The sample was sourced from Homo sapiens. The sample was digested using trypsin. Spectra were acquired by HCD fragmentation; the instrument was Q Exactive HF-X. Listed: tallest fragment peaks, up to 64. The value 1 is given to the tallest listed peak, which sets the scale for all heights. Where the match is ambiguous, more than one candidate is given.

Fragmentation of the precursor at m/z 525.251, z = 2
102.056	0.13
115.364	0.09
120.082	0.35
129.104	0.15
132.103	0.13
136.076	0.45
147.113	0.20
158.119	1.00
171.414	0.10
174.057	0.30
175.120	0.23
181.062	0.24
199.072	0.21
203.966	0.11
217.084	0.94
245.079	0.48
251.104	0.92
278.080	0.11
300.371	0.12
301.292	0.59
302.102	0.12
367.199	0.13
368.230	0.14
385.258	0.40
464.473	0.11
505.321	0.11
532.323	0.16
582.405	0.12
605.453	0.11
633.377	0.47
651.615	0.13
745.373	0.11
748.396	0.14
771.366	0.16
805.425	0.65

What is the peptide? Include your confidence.
DEGDTFPLR
Probability: 99%

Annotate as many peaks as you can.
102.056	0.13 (Imm-E)
115.364	0.09 (?)
120.082	0.35 (Imm-F)
129.104	0.15 (?)
132.103	0.13 (?)
136.076	0.45 (?)
147.113	0.20 (?)
158.119	1.00 (?)
171.414	0.10 (?)
174.057	0.30 (?)
175.120	0.23 (y1)
181.062	0.24 (?)
199.072	0.21 (?)
203.966	0.11 (?)
217.084	0.94 (a2)
245.079	0.48 (b2)
251.104	0.92 (?)
278.080	0.11 (?)
300.371	0.12 (?)
301.292	0.59 (?)
302.102	0.12 (b3)
367.199	0.13 (?)
368.230	0.14 (y3-NH3)
385.258	0.40 (y3)
464.473	0.11 (?)
505.321	0.11 (?)
532.323	0.16 (y4)
582.405	0.12 (?)
605.453	0.11 (?)
633.377	0.47 (y5)
651.615	0.13 (?)
745.373	0.11 (?)
748.396	0.14 (y6)
771.366	0.16 (?)
805.425	0.65 (y7)